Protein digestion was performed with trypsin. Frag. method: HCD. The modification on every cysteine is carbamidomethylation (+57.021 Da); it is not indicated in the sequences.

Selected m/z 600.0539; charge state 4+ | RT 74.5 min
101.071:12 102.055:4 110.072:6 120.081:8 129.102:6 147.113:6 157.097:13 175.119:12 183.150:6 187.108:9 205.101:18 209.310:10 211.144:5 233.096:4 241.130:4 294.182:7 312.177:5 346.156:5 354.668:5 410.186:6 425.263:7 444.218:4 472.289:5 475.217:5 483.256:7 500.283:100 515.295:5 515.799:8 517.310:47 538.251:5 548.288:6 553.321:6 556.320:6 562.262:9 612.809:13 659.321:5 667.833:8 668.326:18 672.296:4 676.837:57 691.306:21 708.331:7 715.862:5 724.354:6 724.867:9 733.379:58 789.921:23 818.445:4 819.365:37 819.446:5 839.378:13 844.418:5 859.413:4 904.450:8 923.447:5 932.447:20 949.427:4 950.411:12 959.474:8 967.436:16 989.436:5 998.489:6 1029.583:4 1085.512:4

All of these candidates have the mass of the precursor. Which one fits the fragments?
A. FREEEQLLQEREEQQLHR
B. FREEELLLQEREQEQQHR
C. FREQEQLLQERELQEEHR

Pick A, FREEEQLLQEREEQQLHR. Number of matched b and y ions: 15 for A, 5 for B and 2 for C.

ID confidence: high
Peak annotations: 733.379 [y11++] | 676.837 [y10++] | 819.365 [b6+] | 789.921 [y12++] | 691.306 [b5+] | 932.447 [b7+] | 668.326 [y10-NH3++] | 612.809 [y9++] | 175.119 [y1+] | 101.071 [immonium Q] | 724.867 [y11-NH3++] | 562.262 [b4+] | 667.833 [y10-H2O++] | 120.081 [immonium F] | 904.450 [a7+] | 425.263 [y3+] | 553.321 [y4+] | 110.072 [immonium H] | 548.288 [y8++] | 410.186 [b6++] | 312.177 [y2+] | 346.156 [b5++] | 102.055 [immonium E]